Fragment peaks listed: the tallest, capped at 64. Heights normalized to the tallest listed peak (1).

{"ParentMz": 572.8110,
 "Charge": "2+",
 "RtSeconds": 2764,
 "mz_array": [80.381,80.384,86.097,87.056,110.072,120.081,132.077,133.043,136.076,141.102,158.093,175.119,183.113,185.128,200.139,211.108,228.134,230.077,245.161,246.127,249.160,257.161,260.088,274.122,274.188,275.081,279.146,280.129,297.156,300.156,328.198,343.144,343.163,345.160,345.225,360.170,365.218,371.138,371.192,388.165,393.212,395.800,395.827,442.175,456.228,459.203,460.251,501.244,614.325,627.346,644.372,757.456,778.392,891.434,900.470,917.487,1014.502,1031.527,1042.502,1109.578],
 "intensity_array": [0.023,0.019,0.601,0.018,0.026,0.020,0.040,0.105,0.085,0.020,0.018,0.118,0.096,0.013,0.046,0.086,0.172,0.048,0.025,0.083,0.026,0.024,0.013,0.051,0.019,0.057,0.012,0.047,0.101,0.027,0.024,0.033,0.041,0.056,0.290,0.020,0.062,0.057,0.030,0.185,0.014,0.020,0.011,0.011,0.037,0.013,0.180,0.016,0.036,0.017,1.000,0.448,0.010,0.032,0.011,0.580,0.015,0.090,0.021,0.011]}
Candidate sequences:
#1 LNC(+57.02)LALDAVR: 0.99
Formula: C48H85N15O15S; Theoretical neutral mass: 1143.6070 Da; Mass error: +0.4 ppm; Explained intensity: 82%; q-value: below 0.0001; Precursor neutral mass: 1143.607 Da; Residues the ladder does not order: A5-L6
Interpreted peaks:
y1: 175.12
y2: 274.19
y3: 345.23
y4: 460.25
y6: 644.37
y7: 757.46
y8: 917.49
y9: 1031.53
b2: 228.13
b3: 388.17
b4: 501.24
y1-NH3: 158.09
y2-NH3: 257.16
y3-NH3: 328.20
y6-NH3: 627.35
y9-NH3: 1014.50
b2-NH3: 211.11
b3-NH3: 371.14
a2: 200.14
a3: 360.17
internal LA: 185.13
internal C(+57.02)L-CO: 246.13
internal C(+57.02)L: 274.12
internal NC(+57.02): 275.08
internal ALD: 300.16
internal C(+57.02)LA: 345.16
internal ALDA: 371.19
internal NC(+57.02)LA: 459.20
Imm-L/I: 86.10
Imm-N: 87.06
Imm-C(cam): 133.04

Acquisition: Source species: Schistosoma mansoni. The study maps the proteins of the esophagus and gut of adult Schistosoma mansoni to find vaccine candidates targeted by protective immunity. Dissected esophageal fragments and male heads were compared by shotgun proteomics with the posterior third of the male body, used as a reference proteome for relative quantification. Recorded for this sample: material: esophageal fragment; time: adult, 45 days after mouse infection. The digestion used trypsin.